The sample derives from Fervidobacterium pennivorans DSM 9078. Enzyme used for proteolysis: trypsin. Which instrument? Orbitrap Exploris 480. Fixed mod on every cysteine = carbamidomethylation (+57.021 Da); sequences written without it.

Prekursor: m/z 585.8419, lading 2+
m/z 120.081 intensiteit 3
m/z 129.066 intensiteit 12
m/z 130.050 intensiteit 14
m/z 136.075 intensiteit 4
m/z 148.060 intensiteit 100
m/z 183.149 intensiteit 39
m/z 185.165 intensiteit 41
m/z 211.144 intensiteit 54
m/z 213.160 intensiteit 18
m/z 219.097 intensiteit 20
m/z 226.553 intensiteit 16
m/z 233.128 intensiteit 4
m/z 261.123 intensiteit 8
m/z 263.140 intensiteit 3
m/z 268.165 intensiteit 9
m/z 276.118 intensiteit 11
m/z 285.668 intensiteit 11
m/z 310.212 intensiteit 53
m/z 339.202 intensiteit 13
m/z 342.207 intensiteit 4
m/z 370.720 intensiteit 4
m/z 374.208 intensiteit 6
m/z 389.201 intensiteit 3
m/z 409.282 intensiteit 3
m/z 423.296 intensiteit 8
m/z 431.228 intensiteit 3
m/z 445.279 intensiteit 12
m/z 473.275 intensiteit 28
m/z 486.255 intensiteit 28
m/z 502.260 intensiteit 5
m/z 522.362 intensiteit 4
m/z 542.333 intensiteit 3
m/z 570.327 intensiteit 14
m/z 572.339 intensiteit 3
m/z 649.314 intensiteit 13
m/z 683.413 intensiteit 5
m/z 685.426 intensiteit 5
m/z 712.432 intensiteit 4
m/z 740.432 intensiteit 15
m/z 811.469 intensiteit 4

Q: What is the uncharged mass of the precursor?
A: Applying (m/z − 1.00728) × 2 yields 1169.669 Da.

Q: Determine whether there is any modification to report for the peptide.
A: None to report.

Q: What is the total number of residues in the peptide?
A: 11 amino acid residues.

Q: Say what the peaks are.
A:
148.06	y1 +E
219.10	y2 +A
276.12	y3 +G
389.20	y4 +I
486.26	y5 +P
649.31	y6 +Y
213.16	b2 +IV
310.21	b3 +P
423.30	b4 +I
522.36	b5 +V
685.43	b6 +Y
130.05	y1-H2O
185.17	a2
129.07	internal GA
183.15	internal PI-CO
211.14	internal PI
233.13	internal YP-CO
261.12	internal YP
263.14	internal VY
268.17	internal PIG
339.20	internal PIGA
374.21	internal YPI
409.28	internal VPIV
431.23	internal YPIG
473.28	internal PIVY
570.33	internal PIVYP
683.41	internal PIVYPI
136.08	immonium Y

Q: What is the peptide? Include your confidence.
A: IVPIVYPIGAE
Est. probability: 99%

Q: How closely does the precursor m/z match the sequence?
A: The error is -0.3 ppm, given a calculated m/z of 585.8421.